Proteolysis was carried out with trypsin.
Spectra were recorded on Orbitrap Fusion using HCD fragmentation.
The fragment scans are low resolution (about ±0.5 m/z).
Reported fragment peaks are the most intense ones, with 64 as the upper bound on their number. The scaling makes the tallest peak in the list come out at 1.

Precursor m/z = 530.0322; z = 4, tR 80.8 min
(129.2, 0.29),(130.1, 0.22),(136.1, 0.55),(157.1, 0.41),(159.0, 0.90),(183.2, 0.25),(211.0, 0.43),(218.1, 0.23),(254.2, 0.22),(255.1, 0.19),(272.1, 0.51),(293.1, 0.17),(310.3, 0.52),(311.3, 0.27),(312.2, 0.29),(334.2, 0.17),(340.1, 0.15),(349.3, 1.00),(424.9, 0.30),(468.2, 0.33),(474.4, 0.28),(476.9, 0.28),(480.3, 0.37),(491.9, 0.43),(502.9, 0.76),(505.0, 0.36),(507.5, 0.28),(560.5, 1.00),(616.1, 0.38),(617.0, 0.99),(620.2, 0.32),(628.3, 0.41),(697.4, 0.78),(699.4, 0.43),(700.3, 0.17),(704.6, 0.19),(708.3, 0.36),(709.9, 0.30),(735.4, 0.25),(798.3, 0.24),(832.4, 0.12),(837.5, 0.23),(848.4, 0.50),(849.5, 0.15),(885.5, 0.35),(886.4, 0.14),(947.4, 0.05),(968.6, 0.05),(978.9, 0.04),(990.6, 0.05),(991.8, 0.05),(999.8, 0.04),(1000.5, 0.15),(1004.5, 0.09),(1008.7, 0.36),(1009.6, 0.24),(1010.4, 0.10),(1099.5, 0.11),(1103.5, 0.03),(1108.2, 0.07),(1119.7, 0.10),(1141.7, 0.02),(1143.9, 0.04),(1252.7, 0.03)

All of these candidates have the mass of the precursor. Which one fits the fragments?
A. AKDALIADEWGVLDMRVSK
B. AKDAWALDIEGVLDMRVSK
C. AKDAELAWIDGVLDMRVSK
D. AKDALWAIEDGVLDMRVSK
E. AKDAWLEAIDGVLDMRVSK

Final answer: C, AKDAELAWIDGVLDMRVSK. Per candidate, the matched b and y ions number 11 for A, 11 for B, 16 for C, 12 for D and 14 for E.

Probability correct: 0.99
Fragment ions: y1-H2O+ = 129.2; imm W = 159.0; b2-NH3+ = 183.2; y7++ = 424.9; y8++ = 474.4; y9++ = 502.9; y10++ = 560.5; y11++ = 617.0; y5+ = 620.2; b6+ = 628.3; b7+ = 699.4; b7+ isotope = 700.3; y12++ = 709.9; y6+ = 735.4; y7+ = 848.4; y7+ isotope = 849.5; b8+ = 885.5; b8+ isotope = 886.4; y8+ = 947.4; y9+ = 1004.5; y10+ = 1119.7; b12-NH3+ = 1252.7